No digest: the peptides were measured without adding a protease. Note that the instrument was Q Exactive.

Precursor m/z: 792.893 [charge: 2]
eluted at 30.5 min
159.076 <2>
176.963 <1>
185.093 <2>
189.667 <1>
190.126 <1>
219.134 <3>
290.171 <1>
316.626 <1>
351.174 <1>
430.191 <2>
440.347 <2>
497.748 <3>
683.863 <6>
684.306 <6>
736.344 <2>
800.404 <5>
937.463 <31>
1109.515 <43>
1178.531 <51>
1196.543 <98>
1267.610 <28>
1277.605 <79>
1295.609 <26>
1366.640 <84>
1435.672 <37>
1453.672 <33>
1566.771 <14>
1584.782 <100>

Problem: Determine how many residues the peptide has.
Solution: Number of residues: 16.

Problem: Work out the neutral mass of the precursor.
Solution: 1583.771 Da, i.e. (m/z − 1.00728) × 2.

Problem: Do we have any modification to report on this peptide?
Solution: No modifications to list.

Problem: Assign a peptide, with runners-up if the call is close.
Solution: SPAGPRAYHGDSVASL [very strong]

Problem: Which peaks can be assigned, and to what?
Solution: {"159.08": "AS internal", "185.09": "b2", "219.13": "y2", "290.17": "y3", "497.75": "b10^2+", "800.40": "b8", "937.46": "b9", "1109.52": "b11", "1178.53": "b12-18", "1196.54": "b12", "1267.61": "a13", "1277.61": "b13-18", "1295.61": "b13", "1366.64": "b14", "1435.67": "b15-18", "1453.67": "b15", "1584.78": "p"}